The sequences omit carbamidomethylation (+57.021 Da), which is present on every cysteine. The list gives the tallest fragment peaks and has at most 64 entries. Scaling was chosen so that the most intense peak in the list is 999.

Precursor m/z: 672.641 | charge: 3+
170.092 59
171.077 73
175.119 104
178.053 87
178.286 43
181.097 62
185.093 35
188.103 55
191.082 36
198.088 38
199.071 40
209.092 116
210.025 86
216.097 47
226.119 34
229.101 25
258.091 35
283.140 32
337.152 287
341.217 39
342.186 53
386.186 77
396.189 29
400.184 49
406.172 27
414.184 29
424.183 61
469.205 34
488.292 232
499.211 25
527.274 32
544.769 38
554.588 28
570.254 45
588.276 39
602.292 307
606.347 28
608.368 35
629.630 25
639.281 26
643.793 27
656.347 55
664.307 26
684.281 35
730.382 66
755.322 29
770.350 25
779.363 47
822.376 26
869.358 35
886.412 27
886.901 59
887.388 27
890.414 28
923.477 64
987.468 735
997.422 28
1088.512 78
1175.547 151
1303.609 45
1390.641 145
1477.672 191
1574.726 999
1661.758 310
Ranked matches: {"EPQSPSSQSTPCKPTNDR": "99%"}
Formula: C80H130N26O33S; Monoisotopic mass: 2014.9014 Da; Species: Mus musculus; Neutral mass: 2014.901 Da
Fragment ions:
- y_1+, 175.119
- int. SP, 185.093
- int. QS-CO, 188.103
- int. QS-H2O, 198.088
- b_2-H2O+, 209.092
- int. QS, 216.097
- int. PQ, 226.119
- int. PC, 258.091
- b_3-H2O+, 337.152
- int. PCK, 386.186
- int. QSPS, 400.184
- b_4-H2O+, 424.183
- y_15+++, 554.588
- y_10++, 588.276
- y_5+, 602.292
- y_17+++, 629.630
- y_11-NH3++, 643.793
- y_6+, 730.382
- y_15-H2O++, 822.376
- y_16-H2O++, 886.412
- y_16-NH3++, 886.901
- y_7+, 890.414
- y_8+, 987.468
- y_9+, 1088.512
- y_10+, 1175.547
- y_11+, 1303.609
- y_12+, 1390.641
- y_13+, 1477.672
- y_14+, 1574.726
- y_15+, 1661.758

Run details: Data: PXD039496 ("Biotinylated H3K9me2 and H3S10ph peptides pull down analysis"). Species: Mus musculus. Conditions of this sample: strain: EGFP-SSC cell line; material: spermatogonial stem cell lysate; time: 48 h differentiation co-culture; extract: biotin-streptavidin peptide pull-down, on-bead digest. Digestion: trypsin. Mass spectrometer used: Orbitrap Fusion Lumos. Fragments with a clear isotope pattern were recalculated as singly charged ions.